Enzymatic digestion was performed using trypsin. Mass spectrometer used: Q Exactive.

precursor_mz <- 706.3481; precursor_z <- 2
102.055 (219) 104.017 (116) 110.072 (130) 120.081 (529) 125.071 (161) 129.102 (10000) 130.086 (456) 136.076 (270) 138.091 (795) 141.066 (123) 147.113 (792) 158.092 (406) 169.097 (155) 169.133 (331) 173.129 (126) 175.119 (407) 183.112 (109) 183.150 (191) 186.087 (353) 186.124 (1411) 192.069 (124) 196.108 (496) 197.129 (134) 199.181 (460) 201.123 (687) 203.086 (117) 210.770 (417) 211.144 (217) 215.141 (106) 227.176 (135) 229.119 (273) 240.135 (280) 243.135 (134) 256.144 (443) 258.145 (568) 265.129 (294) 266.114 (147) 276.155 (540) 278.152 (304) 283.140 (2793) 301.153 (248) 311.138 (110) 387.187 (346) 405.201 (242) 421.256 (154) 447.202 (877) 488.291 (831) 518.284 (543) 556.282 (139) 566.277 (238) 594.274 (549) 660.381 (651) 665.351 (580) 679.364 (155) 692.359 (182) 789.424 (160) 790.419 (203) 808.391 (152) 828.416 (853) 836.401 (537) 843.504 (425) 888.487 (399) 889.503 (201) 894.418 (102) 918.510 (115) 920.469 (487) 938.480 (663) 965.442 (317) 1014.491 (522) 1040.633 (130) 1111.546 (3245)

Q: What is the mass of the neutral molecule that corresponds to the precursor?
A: The value is 1410.682 Da, the product of (m/z − 1.00728) and 2.

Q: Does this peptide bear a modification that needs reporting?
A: No, none to report.

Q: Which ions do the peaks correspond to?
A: y1 (147.113); y2 (276.155); y3 (405.201); y4 (518.284); y5 (665.351); y6 (828.416); y7 (1014.491); y8 (1111.546); y8²⁺ (556.282); b3 (301.153); b7 (894.418); y1-H2O (129.102); y1-NH3 (130.086); y2-H2O (258.145); y3-H2O (387.187); b3-H2O (283.140); b5-H2O (566.277); internal PWY (447.202); internal PWYF (594.274); internal PWYFLE (836.401); immonium E (102.055); immonium F (120.081); immonium Y (136.076)

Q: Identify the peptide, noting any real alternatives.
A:
1) DGKPWYFLEEK	firm

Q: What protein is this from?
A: Succinate dehydrogenase flavoprotein subunit (sdhA, P08065), residues 265 to 275.

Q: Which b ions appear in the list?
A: b3 and b7.

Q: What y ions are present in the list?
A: y1, y2, y3, y4, y5, y6, y7 and y8.